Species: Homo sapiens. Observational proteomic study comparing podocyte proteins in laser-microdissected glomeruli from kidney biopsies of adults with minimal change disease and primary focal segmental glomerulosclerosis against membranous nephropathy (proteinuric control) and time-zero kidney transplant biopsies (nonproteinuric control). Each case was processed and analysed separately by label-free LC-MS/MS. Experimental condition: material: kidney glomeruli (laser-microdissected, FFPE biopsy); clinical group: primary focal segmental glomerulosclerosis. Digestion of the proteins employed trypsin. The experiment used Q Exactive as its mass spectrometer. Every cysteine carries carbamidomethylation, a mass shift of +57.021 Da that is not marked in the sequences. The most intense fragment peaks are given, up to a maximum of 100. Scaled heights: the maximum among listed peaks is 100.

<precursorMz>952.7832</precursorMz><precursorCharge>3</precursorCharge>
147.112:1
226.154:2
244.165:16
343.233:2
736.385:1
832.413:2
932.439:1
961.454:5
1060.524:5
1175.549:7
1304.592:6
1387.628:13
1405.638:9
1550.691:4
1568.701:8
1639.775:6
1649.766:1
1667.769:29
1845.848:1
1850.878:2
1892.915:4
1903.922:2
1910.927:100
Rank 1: VSSPVASGM(ox)SSPSGGSTVSFSHTLPDFSK
Confidence in the match: 60%
Precursor neutral mass: 2855.328 Da
Ions assigned: 147.11 y1, 1850.88 y18, 1304.59 b15, 1649.77 y16-NH3